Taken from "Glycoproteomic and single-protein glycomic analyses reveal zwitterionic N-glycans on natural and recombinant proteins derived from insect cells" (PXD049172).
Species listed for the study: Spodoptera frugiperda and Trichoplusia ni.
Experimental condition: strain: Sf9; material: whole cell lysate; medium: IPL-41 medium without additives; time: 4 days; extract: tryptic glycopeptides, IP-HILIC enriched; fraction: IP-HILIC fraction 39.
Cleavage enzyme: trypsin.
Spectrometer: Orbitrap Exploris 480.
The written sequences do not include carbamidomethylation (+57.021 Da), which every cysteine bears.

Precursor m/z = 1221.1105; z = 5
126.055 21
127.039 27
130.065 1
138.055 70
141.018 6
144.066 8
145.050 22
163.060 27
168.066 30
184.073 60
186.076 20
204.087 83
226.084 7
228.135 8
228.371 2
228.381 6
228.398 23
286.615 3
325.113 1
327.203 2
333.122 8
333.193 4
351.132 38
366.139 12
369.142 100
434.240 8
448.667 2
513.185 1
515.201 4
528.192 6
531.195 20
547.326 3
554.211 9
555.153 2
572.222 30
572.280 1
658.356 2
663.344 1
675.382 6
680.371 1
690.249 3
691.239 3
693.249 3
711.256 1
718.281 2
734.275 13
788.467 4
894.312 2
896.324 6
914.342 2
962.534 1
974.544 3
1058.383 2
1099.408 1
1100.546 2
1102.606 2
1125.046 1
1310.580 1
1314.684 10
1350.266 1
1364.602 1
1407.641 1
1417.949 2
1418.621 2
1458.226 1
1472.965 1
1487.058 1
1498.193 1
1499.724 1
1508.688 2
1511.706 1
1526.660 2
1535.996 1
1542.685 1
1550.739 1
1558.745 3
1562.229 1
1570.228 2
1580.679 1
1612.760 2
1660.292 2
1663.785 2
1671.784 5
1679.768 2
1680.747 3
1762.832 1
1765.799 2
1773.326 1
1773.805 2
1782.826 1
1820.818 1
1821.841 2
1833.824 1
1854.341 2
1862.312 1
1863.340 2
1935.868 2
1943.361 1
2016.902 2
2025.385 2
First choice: LNVPANASVLNGSCSDPDQWIQITWK, glycosylated (about 3188 Da of glycan, composition uncertain) (90%)
Neutral mass: 6100.516 Da
Assigned peaks: 333.193 -> y2 | 434.240 -> y3 | 547.326 -> y4 | 675.382 -> y5 | 788.467 -> y6 | 974.544 -> y7 | 1102.606 -> y8 | 1314.684 -> y10 | 1820.818 -> y15 | 228.135 -> b2 | 327.203 -> b3 | 680.371 -> b7 | 658.356 -> y5-NH3 | 1499.724 -> y12-NH3 | 663.344 -> b7-NH3 | 962.534 -> b10-NH3 | 1679.768 -> b17-NH3 | 138.055 -> oxonium HexNAc fragment | 144.066 -> oxonium HexNAc fragment | 168.066 -> oxonium HexNAc-2H2O | 186.076 -> oxonium HexNAc-H2O | 204.087 -> oxonium HexNAc | 366.139 -> oxonium HexHexNAc | 528.192 -> oxonium Hex2HexNAc | 1558.745 -> Y1++ | 1660.292 -> Y2++